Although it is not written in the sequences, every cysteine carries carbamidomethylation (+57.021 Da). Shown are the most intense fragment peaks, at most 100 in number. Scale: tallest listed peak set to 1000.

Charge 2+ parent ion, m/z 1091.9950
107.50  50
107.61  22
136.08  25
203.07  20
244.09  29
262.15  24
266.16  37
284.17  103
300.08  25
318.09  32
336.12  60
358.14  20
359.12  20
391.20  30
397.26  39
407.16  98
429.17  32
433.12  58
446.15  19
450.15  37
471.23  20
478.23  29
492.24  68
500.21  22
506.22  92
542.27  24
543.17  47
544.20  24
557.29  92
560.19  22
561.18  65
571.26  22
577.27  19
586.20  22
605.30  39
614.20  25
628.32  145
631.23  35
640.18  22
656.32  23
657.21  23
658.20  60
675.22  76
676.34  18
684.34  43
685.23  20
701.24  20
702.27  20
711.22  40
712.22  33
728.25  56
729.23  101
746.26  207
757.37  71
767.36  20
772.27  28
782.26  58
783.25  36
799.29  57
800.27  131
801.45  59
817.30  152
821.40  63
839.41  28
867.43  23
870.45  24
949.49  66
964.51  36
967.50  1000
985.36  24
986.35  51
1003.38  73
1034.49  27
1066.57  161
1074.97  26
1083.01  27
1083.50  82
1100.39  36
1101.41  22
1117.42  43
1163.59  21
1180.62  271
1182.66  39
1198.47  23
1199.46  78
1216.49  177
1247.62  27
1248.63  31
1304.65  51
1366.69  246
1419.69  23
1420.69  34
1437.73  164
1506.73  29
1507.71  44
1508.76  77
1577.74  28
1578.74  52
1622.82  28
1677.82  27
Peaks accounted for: b2 (203.07), int DQ (244.09), y2-18 (266.16), y2 (284.17), b3-18 (300.08), b3 (318.09), int DQN (358.14), int DDQ (359.12), y3 (397.26), int DQNA (429.17), b4 (433.12), int SDDQ (446.15), int AWNV (471.23), b5-18 (543.17), y4 (557.29), b5 (561.18), int PLEAC (571.26), y5 (628.32), b6-18 (657.21), b6-17 (658.20), b6 (675.22), int PLEACI (684.34), b7-18 (728.25), b7-17 (729.23), b7 (746.26), y6 (757.37), b8-18 (799.29), b8-17 (800.27), b8 (817.30), y15-17^2+ (867.43), y7 (870.45), y8-18 (949.49), y8 (967.50), b9-18 (985.36), b9-17 (986.35), b9 (1003.38), y9 (1066.57), b10-17 (1100.39), b10 (1117.42), y10-17 (1163.59), y10 (1180.62), b11-18 (1198.47), b11-17 (1199.46), b11 (1216.49), y11 (1366.69), y12-17 (1420.69), y12 (1437.73), y14 (1622.82)
Match: DSDDQNAAWNVPLEACIHK
Certainty: 99%
Formula: C92H139N27O33S
Calculated mass: 2181.9749 Da
Precursor mass error: +0.2 ppm
Intensity explained: 70%
Cleavages seen: 16 of 18
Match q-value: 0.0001
Neutral mass: 2181.975 Da
Order taken from the database: D1-S2, H18-K19
Probably mixed in: DGYAVVASDGPGEYPVITESR (2+), giving y2 (262.15), b3 (336.12), b4 (407.16), y4 (492.24), b5 (506.22), b7 (676.34), y7 (801.45), y8 (964.51), y11 (1247.62), y12 (1304.65), y15 (1577.74)

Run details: This sample is of Arabidopsis thaliana origin. Sample conditions: strain: Columbia-0; genotype: wild type. Protease used: trypsin. Spectra from Q Exactive HF, fragmentation method HCD.